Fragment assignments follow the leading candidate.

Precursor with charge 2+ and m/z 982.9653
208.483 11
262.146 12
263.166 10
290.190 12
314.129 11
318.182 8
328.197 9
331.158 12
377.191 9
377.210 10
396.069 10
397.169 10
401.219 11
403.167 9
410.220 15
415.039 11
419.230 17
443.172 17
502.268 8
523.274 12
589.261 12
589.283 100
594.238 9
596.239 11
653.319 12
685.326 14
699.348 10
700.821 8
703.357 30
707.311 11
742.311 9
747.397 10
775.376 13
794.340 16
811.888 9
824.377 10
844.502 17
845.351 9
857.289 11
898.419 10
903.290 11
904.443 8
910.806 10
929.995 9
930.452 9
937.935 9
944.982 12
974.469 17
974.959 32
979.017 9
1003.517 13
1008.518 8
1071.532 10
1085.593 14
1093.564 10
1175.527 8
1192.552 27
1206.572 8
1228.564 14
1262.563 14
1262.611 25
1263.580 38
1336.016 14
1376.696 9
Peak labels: 290.190 a(2); 318.182 b(2); 377.210 y(3); 401.219 b(3)-H2O; 419.230 b(3); 589.283 y(5); 703.357 b(5); 824.377 y(14)²⁺; 974.469 precursor-NH3²⁺; 1262.611 y(11); 1263.580 b(10)
Matches:
- (cam)-LFTFHADIC(cam)TLPDTEK, outside chance, 35%

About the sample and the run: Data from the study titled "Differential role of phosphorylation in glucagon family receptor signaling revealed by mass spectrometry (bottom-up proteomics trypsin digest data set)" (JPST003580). Taxonomy: Homo sapiens. Experimental condition: strain: FreeStyle 293-F; material: cells; treatment: vehicle (DMSO); time: 10 min. Digestion protease: trypsin.